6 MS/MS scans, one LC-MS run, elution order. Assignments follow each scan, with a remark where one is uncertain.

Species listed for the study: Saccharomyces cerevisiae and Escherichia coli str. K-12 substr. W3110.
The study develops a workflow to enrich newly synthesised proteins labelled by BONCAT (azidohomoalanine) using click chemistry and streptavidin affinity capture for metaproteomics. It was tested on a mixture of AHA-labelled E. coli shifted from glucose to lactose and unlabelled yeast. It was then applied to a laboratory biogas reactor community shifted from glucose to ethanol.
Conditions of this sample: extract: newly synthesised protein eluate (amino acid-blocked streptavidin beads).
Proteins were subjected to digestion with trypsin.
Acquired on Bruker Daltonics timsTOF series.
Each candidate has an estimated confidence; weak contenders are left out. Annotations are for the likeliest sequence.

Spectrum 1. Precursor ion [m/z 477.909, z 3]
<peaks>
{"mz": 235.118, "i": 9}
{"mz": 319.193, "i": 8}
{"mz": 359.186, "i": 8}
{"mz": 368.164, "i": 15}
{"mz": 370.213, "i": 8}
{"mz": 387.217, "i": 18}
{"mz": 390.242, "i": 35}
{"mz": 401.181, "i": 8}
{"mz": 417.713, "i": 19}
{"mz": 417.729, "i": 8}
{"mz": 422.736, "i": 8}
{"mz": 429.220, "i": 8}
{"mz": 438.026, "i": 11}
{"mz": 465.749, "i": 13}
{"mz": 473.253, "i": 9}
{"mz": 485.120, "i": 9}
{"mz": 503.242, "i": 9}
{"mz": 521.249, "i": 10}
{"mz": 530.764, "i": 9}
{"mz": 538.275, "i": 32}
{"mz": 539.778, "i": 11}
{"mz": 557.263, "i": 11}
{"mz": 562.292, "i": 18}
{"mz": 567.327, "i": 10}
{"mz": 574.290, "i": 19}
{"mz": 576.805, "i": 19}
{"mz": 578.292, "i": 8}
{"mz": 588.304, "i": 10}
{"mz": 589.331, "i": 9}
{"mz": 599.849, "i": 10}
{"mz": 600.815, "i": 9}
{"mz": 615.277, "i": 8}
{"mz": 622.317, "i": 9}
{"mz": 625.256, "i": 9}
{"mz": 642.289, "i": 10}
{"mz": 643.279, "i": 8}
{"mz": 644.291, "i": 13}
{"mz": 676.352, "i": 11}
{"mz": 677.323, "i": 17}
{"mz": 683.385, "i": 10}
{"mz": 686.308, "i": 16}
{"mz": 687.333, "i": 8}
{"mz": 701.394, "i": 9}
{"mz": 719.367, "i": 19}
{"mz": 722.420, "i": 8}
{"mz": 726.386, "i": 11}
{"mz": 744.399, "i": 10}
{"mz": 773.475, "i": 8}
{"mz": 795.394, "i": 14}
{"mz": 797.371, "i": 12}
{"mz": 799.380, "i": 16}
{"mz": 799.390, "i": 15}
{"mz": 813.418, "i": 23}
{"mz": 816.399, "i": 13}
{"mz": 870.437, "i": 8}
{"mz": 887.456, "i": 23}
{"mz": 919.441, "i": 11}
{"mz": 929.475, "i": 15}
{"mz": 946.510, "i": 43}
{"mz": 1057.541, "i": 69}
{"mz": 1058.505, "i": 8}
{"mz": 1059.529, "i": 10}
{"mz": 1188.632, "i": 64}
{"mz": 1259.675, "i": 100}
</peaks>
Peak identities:
359.186 → y9^3
390.242 → y3
538.275 → y9^2
562.292 → y5
677.323 → y6
816.399 → y7-17
870.437 → b7
929.475 → y8-17
946.510 → y8
1057.541 → y9-18
1058.505 → y9-17
1188.632 → y10
1259.675 → y11
Leading candidate: [+43.0058]-EALELRDGDKSR
Confidence: moderate
Other candidates: none
Neutral mass: 1430.705 Da

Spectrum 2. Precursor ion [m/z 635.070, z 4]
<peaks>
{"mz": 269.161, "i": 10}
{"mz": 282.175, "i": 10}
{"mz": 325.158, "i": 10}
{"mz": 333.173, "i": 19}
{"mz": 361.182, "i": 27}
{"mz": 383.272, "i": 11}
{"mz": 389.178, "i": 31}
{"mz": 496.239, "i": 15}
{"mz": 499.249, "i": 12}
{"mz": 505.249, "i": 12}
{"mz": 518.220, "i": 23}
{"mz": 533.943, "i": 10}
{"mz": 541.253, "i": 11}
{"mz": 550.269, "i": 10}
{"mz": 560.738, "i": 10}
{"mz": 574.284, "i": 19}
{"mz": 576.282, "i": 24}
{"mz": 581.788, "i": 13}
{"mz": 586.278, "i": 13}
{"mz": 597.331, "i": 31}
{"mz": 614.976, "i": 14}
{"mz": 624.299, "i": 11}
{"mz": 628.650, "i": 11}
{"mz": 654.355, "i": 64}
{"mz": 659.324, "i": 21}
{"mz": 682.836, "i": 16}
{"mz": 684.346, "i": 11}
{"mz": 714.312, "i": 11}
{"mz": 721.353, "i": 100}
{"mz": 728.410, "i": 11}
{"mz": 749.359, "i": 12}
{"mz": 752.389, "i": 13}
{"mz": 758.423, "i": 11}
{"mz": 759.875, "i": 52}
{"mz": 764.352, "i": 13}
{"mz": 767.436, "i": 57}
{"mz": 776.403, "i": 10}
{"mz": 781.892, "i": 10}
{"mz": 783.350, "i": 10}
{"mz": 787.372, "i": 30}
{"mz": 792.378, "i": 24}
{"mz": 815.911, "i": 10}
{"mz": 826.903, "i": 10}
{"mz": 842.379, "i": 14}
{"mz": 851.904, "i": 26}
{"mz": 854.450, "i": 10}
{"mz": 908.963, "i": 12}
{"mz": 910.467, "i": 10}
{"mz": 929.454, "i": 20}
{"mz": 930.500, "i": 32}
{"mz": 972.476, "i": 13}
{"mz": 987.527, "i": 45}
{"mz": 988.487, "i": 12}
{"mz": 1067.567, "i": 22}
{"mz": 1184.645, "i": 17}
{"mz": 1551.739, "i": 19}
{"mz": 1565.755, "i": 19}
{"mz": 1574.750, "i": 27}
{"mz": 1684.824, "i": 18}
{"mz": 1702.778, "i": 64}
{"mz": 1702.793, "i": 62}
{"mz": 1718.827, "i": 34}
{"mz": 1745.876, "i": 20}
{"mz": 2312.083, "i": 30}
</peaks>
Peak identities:
333.173 → y3
361.182 → y6^2
496.239 → y4
576.282 → y10-18^2
586.278 → y16^3
624.299 → y5
721.353 → y6
792.378 → y7
908.963 → b16^2
910.467 → b7
1745.876 → b15
Leading candidate: LLT[-18.0106]WREETGKTAFETAPQYEGK
Confidence: very weak
Other candidates: LLTWRE[-18.0106]ETGKTAFETAPQYEGK - very weak; LLTWREE[-18.0106]TGKTAFETAPQYEGK - very weak
The peaks do not settle the modification site.
Neutral mass: 2536.251 Da

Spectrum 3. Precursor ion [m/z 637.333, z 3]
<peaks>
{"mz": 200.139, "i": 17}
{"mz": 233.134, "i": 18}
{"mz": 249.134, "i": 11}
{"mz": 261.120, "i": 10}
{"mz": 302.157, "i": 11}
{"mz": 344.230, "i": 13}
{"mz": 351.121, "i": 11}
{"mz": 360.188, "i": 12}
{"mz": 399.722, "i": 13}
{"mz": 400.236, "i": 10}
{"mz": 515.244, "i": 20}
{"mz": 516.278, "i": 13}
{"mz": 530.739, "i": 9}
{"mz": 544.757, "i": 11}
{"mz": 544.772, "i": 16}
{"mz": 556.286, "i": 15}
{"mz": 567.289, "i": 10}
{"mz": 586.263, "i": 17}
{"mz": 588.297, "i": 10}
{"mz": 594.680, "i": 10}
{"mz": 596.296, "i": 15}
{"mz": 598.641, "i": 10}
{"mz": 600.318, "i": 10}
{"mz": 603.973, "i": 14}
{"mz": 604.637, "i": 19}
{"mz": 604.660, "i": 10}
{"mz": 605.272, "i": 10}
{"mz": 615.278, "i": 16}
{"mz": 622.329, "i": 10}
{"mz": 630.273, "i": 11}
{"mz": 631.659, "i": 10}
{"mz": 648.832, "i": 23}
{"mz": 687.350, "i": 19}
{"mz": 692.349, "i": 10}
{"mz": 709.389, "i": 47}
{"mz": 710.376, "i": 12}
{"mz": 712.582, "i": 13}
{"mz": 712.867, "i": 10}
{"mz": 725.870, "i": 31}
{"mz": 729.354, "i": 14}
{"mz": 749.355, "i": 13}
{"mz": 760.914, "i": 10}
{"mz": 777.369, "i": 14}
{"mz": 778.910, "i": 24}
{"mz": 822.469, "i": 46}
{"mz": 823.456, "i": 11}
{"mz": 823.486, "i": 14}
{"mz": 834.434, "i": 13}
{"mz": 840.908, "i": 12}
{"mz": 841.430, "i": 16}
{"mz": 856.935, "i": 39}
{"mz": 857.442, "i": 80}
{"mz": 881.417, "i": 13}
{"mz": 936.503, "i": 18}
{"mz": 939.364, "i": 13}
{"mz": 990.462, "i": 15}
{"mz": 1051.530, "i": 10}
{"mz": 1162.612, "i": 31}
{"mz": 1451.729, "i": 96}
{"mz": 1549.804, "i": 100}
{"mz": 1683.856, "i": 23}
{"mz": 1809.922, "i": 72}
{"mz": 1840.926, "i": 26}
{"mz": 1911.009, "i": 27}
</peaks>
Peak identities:
344.230 → y3-18
360.188 → b3
516.278 → b5
692.349 → y6-17
709.389 → y6
725.870 → y13^2
822.469 → y7
841.430 → b8-17
856.935 → y15^2
857.442 → y15^2+i
936.503 → y8
1051.530 → y9
1162.612 → y10-17
1549.804 → y14
1809.922 → y16
Leading candidate: VPYVGVDKDNLAEFSKK picked at isotope +1
Confidence: very weak
Other candidates: VPYVGVDKDN[+0.9840]LAEFSKK - very weak
Either deamidation, or the instrument picked a heavier isotope.
Neutral mass: 1908.977 Da (M+1 peak)

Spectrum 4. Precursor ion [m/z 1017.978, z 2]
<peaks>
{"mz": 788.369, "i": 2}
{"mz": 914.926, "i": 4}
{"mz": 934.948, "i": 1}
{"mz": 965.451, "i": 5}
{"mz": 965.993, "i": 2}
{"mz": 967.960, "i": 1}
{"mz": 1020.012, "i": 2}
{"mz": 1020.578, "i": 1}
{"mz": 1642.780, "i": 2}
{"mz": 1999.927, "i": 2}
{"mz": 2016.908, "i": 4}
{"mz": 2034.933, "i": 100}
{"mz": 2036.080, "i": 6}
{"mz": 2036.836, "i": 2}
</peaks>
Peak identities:
788.369 → b7
914.926 → b16^2
965.451 → b17^2
1642.780 → b14
2034.933 → parent
Leading candidate: FAGDLFHTRPLEEEADTS
Confidence: weak
Other candidates: none
Neutral mass: 2033.941 Da

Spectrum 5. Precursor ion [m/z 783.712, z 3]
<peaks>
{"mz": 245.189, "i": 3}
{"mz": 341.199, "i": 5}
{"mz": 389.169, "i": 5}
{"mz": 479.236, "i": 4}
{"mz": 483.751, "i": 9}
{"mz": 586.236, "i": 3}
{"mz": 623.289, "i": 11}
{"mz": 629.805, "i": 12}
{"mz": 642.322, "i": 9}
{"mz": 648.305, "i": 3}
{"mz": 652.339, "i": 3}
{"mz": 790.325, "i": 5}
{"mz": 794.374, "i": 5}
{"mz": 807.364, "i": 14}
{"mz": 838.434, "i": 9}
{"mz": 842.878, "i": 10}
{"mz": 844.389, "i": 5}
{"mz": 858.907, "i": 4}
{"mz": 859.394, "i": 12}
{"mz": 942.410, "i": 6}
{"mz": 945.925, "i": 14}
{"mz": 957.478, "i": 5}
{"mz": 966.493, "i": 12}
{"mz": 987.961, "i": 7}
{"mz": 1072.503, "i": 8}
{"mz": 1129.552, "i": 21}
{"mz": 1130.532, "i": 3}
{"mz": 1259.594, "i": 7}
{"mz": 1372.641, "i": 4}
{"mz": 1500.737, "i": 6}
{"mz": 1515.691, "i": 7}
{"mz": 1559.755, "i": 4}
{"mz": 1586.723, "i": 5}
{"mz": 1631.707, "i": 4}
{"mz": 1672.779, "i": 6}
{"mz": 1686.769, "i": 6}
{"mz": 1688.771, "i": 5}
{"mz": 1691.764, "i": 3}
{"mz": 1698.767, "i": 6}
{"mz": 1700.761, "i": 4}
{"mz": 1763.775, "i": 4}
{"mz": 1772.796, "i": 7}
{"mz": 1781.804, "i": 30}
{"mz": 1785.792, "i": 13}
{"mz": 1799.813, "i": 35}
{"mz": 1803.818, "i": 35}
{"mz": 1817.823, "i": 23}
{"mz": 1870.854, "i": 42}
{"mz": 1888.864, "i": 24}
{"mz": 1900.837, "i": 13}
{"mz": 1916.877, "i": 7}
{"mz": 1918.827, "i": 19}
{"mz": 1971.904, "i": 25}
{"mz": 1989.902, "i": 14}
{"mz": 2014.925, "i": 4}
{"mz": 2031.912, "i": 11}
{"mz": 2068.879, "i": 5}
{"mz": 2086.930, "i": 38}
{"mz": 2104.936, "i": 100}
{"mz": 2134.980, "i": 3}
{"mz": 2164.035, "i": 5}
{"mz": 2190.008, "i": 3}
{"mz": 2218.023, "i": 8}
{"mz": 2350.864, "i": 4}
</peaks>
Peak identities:
245.189 → y2
389.169 → int(ADTT)
483.751 → b9^2
629.805 → b11^2
642.322 → b6
838.434 → b8
858.907 → b17^2
966.493 → b9
1129.552 → b10
1372.641 → b13
1500.737 → b15
1698.767 → b17-18
1799.813 → b18-18
1817.823 → b18
1870.854 → b19-18
1888.864 → b19
1971.904 → b20-18
1989.902 → b20
2086.930 → b21-18
2104.936 → b21
2218.023 → b22
Leading candidate: SVDPSRPVQYEGGGADTTATDII
Confidence: very strong
Other candidates: none
Calculated mass: 2348.1132 Da
Neutral mass: 2348.114 Da
Specificity: one end was not made by the enzyme

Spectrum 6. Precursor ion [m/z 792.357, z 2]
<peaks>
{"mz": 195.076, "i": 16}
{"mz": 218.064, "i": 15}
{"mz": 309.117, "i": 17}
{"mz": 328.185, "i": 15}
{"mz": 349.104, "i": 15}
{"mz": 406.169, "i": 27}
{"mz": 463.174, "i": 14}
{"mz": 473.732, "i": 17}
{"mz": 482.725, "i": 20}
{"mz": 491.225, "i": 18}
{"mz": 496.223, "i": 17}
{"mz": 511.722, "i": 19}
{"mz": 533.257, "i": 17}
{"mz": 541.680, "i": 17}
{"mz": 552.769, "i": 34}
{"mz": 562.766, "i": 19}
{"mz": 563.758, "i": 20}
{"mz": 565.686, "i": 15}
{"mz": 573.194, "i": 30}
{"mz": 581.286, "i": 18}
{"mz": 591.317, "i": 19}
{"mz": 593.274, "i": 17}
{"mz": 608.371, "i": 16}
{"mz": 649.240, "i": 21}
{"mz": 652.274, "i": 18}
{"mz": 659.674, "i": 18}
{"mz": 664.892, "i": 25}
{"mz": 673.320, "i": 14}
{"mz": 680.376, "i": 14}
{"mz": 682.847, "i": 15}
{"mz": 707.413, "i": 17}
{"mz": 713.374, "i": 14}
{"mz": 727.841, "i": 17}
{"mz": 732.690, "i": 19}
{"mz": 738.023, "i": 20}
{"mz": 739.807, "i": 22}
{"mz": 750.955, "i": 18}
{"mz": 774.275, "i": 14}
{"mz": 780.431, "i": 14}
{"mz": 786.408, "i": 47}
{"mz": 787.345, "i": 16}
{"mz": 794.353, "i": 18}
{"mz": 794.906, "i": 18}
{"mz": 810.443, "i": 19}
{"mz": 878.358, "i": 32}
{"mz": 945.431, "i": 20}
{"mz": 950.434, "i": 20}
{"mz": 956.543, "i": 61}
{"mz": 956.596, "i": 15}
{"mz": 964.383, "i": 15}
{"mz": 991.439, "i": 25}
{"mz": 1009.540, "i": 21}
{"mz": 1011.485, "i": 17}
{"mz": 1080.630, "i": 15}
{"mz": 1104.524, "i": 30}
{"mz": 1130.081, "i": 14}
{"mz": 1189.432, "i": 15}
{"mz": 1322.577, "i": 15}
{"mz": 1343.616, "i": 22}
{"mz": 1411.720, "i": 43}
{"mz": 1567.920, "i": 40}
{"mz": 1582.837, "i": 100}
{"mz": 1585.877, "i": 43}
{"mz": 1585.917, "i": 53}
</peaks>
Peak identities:
593.274 → y5
649.240 → b6
878.358 → b8
991.439 → b9
1104.524 → b10
Leading candidate: SDLM[+15.9949]GEQTILC[+57.0215]GML
Confidence: weak
Other candidates: none
Neutral mass: 1582.699 Da